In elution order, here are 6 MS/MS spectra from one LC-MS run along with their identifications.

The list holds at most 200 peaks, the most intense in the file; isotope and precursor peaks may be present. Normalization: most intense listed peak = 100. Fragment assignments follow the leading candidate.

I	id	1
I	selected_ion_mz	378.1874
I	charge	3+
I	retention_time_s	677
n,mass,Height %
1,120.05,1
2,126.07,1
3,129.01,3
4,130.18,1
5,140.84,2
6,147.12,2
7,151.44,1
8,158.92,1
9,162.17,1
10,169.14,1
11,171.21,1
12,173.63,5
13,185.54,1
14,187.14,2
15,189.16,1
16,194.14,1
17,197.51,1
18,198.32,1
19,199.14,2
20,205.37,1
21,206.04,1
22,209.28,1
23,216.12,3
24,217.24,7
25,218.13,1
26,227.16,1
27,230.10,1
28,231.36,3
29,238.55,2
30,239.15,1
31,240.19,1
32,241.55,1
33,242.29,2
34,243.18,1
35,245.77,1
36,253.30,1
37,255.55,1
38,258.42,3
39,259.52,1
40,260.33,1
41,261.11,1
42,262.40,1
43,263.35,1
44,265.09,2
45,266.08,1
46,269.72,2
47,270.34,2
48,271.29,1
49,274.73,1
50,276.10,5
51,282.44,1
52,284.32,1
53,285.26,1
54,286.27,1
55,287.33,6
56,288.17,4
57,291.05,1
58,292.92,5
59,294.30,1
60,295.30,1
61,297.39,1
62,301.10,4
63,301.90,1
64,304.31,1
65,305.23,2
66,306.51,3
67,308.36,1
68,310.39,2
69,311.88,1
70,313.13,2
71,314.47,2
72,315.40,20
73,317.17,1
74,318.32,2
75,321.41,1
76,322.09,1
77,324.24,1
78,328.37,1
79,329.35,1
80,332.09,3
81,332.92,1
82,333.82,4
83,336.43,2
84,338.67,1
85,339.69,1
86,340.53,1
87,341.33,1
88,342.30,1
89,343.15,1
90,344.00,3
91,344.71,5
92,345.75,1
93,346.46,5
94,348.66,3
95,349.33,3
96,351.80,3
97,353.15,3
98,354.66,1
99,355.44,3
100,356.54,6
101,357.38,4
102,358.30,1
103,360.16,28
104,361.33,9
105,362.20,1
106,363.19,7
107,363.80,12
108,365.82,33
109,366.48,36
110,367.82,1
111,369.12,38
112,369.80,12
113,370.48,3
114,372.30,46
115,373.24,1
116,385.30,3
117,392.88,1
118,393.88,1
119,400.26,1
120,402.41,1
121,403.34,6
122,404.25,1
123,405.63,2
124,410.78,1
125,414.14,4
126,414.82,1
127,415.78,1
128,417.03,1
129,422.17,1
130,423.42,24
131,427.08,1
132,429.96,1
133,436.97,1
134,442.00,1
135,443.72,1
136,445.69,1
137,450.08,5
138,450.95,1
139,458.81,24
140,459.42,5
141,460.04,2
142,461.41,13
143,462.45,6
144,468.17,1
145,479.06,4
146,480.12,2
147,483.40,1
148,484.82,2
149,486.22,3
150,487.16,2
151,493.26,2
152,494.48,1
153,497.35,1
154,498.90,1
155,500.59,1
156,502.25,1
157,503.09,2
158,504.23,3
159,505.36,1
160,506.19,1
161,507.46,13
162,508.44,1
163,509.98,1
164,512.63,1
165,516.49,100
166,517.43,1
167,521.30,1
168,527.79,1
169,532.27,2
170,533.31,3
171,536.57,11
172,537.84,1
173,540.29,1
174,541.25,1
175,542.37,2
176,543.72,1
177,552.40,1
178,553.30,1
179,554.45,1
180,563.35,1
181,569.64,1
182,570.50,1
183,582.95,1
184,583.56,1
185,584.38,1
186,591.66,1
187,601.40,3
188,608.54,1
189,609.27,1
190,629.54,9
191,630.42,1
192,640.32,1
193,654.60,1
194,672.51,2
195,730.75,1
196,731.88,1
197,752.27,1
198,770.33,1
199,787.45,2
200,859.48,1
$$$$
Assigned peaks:
y3: 346.46
y4: 461.41
y6: 629.54
y6++: 315.40
y7++: 365.82
y8++: 423.42
y9++: 458.81
y10++: 516.49
b2: 217.24
b4: 403.34
b6: 601.40
y10-H2O++: 507.46
precursor-H2O+++: 372.30
b4 isotope: 404.25
y6 isotope: 630.42
Sequence: TN(+0.98)ADTPADAKK
Conf.: 0.99
Bonds covered: 8 of 10; Precursor neutral mass: 1131.540 Da

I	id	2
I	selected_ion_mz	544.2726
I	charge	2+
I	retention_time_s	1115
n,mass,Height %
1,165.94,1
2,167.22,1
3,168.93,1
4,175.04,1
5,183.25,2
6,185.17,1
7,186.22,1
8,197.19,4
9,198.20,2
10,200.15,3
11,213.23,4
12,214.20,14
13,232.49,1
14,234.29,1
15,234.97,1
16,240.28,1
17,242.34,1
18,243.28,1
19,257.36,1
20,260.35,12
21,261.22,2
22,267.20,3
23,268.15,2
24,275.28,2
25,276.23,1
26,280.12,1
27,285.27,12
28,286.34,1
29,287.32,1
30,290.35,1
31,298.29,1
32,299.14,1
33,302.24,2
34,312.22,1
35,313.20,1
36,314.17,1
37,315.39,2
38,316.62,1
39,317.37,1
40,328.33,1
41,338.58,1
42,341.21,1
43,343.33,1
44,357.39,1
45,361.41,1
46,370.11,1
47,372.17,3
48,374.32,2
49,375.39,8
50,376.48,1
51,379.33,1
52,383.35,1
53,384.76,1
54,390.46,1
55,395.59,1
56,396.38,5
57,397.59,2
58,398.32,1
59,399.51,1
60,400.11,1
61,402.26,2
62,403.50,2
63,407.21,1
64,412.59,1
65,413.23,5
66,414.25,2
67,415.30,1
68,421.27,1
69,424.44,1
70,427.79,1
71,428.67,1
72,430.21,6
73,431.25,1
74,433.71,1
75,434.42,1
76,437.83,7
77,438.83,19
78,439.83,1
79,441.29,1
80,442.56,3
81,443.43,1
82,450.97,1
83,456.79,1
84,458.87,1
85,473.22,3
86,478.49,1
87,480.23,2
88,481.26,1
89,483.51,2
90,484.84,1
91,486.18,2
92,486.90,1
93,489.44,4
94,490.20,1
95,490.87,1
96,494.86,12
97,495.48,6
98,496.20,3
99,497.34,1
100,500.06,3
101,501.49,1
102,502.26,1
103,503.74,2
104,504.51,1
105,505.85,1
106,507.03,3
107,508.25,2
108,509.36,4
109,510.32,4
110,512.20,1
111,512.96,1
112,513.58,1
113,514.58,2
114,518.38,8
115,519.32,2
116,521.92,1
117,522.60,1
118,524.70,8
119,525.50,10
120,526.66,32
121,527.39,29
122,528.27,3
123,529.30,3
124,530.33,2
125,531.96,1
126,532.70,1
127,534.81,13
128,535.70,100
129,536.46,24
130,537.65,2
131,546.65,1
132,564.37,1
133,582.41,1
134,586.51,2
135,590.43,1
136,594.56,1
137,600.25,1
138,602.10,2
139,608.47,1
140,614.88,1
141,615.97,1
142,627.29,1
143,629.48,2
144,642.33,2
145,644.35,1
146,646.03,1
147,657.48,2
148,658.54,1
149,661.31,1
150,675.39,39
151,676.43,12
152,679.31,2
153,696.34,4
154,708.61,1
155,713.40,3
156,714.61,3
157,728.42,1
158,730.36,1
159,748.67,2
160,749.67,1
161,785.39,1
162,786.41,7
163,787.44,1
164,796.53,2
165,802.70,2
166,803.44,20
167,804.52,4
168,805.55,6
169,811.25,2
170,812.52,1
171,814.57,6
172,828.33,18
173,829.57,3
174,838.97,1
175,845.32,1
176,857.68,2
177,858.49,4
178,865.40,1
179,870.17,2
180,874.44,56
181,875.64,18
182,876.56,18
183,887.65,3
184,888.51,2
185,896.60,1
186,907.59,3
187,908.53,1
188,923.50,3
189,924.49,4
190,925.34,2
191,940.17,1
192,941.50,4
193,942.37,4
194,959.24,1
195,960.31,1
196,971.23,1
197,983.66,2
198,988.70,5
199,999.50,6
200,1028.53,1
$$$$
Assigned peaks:
y2: 260.35
y3: 375.39
y4: 489.44
y6: 675.39
y7: 803.44
y8: 874.44
y9++: 494.86
b2: 214.20
b3: 285.27
b4: 413.23
b7: 713.40
b8: 828.33
b9: 941.50
y5-NH3: 529.30
y7-NH3: 786.41
b2-NH3: 197.19
b3-H2O: 267.20
b4-NH3: 396.38
b7-NH3: 696.34
b9-H2O: 923.50
b9-NH3: 924.49
precursor-H2O++: 535.70
y3 isotope: 376.48
y6 isotope: 676.43
y7-NH3 isotope: 787.44
y7 isotope: 804.52
y8 isotope: 875.64
b9-NH3 isotope: 925.34
Sequence: VNAQEGNN(+0.98)LK
Conf.: 0.90
Alternatives: VNAQEGN(+0.98)NLK 0.10
Positional isomers that this scan does not fully resolve.
Bonds covered: 8 of 9; Precursor neutral mass: 1086.531 Da

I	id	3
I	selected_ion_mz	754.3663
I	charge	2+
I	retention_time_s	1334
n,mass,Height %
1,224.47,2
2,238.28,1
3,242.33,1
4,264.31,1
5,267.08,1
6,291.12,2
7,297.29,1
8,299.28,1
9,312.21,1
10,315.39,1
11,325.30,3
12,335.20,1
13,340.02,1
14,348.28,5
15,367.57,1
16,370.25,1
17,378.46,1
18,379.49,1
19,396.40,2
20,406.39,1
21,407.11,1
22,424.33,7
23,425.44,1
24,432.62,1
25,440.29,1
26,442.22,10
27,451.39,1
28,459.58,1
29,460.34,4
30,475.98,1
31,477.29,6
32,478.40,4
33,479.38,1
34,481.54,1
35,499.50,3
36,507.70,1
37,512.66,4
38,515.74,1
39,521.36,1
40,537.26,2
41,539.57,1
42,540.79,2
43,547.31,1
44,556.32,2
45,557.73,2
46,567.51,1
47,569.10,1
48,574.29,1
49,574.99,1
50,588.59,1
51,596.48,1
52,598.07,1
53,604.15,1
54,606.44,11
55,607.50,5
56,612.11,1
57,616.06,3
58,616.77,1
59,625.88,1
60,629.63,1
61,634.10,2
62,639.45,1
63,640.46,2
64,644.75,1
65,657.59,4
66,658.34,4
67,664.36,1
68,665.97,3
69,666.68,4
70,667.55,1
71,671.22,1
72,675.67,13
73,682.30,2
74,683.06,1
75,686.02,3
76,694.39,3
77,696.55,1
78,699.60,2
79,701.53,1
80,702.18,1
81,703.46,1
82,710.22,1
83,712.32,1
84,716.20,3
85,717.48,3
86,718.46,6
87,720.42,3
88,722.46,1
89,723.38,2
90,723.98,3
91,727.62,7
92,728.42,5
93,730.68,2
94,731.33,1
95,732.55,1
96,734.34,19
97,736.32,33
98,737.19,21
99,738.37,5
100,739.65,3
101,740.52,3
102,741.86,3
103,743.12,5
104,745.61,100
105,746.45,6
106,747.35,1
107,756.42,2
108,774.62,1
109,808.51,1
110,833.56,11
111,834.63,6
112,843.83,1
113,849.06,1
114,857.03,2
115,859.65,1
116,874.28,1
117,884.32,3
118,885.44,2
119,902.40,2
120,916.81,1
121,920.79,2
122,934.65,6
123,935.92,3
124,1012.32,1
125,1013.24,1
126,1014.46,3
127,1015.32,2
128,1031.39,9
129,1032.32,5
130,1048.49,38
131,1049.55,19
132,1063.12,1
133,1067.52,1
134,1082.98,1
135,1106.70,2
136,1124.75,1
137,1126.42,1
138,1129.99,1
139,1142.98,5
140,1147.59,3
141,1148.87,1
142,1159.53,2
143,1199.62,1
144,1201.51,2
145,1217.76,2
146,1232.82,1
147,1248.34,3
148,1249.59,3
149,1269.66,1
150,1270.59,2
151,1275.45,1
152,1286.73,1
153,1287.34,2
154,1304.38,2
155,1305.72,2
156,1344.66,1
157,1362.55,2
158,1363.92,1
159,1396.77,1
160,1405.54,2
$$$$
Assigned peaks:
y3: 291.12
y4: 348.28
y5: 477.29
y6: 606.44
y7: 734.34
y8: 833.56
y9: 934.65
y10: 1048.49
y11: 1147.59
y13++: 675.67
b9: 902.40
b10: 1031.39
y7-NH3: 717.48
b5-H2O: 442.22
b6-H2O: 556.32
b8-H2O: 756.42
b10-NH3: 1014.46
precursor-H2O++: 745.61
y6 isotope: 607.50
y8 isotope: 834.63
b10-NH3 isotope: 1015.32
b10 isotope: 1032.32
y10 isotope: 1049.55
Sequence: TGTTVNTVQEQ(+0.98)GSGK
Conf.: 0.95
Bonds covered: 10 of 14; Precursor neutral mass: 1506.718 Da

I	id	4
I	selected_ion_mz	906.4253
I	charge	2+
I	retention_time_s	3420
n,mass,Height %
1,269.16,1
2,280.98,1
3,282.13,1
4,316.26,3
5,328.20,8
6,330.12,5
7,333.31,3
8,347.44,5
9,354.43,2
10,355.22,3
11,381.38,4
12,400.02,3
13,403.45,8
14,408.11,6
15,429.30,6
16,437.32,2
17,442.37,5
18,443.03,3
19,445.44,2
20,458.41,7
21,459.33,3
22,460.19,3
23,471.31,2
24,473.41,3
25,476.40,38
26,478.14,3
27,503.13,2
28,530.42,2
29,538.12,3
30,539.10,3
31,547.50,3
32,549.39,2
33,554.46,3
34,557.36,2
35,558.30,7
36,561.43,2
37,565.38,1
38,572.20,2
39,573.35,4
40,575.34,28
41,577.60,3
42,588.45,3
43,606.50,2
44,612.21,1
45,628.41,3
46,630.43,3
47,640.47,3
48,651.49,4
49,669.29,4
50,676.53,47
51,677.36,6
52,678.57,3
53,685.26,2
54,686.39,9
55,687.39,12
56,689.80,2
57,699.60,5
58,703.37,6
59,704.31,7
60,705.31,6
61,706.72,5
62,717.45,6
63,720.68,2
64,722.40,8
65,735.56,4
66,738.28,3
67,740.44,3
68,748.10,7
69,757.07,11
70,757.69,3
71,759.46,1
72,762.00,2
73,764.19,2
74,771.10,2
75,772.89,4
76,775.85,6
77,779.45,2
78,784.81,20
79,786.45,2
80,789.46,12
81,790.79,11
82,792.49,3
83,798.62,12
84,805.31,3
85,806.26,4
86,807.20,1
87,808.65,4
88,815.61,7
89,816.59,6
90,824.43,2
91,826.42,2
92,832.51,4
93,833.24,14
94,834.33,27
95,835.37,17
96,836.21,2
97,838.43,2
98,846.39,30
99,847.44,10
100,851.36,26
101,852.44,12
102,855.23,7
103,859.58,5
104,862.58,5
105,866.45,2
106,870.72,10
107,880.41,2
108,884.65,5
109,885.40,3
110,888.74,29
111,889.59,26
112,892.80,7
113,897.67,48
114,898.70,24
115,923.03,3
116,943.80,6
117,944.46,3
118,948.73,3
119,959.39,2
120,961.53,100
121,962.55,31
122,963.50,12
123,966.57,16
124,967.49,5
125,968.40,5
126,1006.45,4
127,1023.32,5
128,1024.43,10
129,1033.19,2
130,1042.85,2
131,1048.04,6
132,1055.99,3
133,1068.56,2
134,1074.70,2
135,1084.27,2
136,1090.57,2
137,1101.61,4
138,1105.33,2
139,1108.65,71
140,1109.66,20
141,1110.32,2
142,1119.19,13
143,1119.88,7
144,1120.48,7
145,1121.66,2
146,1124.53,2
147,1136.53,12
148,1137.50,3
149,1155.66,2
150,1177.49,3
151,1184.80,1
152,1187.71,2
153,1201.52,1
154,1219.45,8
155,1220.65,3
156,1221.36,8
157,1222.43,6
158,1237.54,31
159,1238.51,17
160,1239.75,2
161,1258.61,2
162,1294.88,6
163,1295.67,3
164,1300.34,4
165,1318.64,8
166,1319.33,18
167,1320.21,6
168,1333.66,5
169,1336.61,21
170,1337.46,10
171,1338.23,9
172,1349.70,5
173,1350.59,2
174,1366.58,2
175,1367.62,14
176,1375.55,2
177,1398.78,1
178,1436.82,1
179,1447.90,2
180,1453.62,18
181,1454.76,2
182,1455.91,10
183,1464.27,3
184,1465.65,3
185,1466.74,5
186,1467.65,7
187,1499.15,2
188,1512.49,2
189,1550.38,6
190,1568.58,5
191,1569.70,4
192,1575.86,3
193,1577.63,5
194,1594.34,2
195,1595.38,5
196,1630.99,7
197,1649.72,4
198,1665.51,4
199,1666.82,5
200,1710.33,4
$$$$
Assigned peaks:
y4: 476.40
y6: 676.53
y7: 789.46
y8: 846.39
y9: 961.53
y10: 1108.65
y13: 1453.62
y14++: 784.81
b6: 704.31
b7: 851.36
b8: 966.57
b9: 1023.32
b10: 1136.53
b12: 1336.61
b13: 1465.65
y9-NH3: 944.46
b4-NH3: 429.30
b6-H2O: 686.39
b6-NH3: 687.39
b7-H2O: 833.24
b7-NH3: 834.33
b9-NH3: 1006.45
b12-H2O: 1318.64
b14-NH3: 1577.63
y5 or b5: 575.34
b11-H2O or y11-H2O: 1219.45
y11 or b11: 1237.54
precursor-H2O++: 897.67
y6 isotope: 677.36
b7-NH3 isotope: 835.37
y8 isotope: 847.44
b7 isotope: 852.44
y9 isotope: 962.55
b8 isotope: 967.49
y10 isotope: 1109.66
b10 isotope: 1137.50
b12 isotope: 1337.46
y13 isotope: 1454.76
Sequence: LMNSEEFN(+0.98)GLTVEEAK
Conf.: 0.99
Bonds covered: 9 of 15; Precursor neutral mass: 1810.836 Da

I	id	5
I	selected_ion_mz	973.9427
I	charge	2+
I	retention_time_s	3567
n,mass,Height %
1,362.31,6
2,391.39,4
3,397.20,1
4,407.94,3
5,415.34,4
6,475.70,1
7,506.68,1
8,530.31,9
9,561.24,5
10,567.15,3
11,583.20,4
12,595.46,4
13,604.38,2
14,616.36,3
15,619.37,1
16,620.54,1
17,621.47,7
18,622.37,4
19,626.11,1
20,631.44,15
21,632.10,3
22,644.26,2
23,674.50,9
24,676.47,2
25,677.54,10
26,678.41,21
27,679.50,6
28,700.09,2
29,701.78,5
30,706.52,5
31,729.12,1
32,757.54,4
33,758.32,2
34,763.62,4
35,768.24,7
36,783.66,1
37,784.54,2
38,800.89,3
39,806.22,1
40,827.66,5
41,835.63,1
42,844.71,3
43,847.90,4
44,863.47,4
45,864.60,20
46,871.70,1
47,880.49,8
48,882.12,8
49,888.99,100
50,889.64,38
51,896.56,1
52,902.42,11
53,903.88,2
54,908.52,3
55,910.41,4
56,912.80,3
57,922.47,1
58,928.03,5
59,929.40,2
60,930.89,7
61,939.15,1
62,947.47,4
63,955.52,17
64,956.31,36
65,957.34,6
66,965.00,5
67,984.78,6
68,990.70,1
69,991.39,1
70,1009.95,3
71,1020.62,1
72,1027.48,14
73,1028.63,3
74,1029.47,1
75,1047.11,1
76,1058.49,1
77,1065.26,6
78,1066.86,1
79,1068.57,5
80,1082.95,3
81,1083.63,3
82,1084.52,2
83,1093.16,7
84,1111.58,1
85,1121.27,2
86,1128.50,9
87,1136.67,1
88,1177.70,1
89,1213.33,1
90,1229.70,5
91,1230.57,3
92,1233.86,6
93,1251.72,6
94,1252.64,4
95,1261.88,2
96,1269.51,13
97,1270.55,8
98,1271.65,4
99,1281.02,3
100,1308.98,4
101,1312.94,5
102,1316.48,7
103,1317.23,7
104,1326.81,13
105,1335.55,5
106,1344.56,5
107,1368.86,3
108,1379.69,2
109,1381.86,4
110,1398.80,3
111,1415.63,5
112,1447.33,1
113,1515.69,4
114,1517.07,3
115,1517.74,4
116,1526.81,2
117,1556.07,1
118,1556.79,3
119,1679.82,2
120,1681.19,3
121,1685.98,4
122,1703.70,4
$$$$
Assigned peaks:
y3: 391.39
y5: 621.47
y6: 678.41
y7: 864.60
y8: 1027.48
y9: 1128.50
y10: 1229.70
y11: 1316.48
y12: 1415.63
y15++: 888.99
b6: 631.44
b10: 1083.63
b11: 1269.51
b12: 1326.81
b14: 1556.79
b15: 1685.98
b9-H2O: 902.42
b11-H2O: 1251.72
y6 isotope: 679.50
y8 isotope: 1028.63
b10 isotope: 1084.52
y10 isotope: 1230.57
b11-H2O isotope: 1252.64
b11 isotope: 1270.55
Sequence: VAPYTVSTTYWGN(+0.98)DESR
Conf.: 0.95
Bonds covered: 11 of 16; Precursor neutral mass: 1945.871 Da

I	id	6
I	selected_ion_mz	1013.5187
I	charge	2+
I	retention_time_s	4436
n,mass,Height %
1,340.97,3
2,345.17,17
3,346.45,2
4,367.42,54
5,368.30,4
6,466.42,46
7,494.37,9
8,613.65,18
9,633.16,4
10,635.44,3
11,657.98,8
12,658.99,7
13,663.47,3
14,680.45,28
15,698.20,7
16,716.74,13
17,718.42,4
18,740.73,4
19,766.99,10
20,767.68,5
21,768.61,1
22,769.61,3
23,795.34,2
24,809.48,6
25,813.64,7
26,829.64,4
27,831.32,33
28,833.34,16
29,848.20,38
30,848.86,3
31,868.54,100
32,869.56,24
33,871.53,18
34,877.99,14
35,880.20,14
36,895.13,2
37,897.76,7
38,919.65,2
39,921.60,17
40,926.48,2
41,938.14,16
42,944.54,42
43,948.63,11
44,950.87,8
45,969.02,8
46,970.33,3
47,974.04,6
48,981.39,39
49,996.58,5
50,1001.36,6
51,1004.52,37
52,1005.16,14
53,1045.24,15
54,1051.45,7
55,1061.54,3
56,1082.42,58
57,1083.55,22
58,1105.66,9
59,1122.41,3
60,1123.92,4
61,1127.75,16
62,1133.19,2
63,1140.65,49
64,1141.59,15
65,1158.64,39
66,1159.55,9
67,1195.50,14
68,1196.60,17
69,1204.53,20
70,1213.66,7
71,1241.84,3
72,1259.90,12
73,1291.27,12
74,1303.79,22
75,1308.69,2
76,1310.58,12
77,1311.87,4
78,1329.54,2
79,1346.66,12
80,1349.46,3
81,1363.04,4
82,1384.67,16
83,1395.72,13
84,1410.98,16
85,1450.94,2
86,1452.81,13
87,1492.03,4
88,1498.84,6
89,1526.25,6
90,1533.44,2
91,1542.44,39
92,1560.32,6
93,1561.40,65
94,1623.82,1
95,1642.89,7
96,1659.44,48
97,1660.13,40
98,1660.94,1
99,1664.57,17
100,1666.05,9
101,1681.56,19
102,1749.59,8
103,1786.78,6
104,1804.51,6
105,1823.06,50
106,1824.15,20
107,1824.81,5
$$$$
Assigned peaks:
y3: 367.42
y4: 466.42
y6: 680.45
y7: 767.68
y8: 868.54
y9: 981.39
y10: 1082.42
y11: 1195.50
y12: 1308.69
y13: 1395.72
y16++: 848.20
b7: 718.42
b8: 831.32
b9: 944.54
b11: 1158.64
b12: 1259.90
b13: 1346.66
b16: 1660.13
b17: 1823.06
y6-NH3: 663.47
b8-H2O: 813.64
b9-H2O: 926.48
b11-H2O: 1140.65
b12-H2O: 1241.84
b16-NH3: 1642.89
precursor-H2O++: 1004.52
y3 isotope: 368.30
y7 isotope: 768.61
y8 isotope: 869.56
y10 isotope: 1083.55
b11-H2O isotope: 1141.59
b11 isotope: 1159.55
b16 isotope: 1660.94
Sequence: DSEPTTSILTITSN(+0.98)VVYGK
Conf.: 0.98
Bonds covered: 12 of 18; Precursor neutral mass: 2025.023 Da

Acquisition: Seven gut bacterial species were grown in YCFA medium with wheat straw fiber or fructose as single cultures, pairwise cultures and four-member consortia to test how community partners reshape each species' proteome. Cell pellets and culture supernatants were profiled by GeLC-MS/MS or fractionated shotgun proteomics. The protease used was trypsin. Peptide fragmentation: CID. Low-resolution MS/MS; allow 0.5 m/z on fragment masses.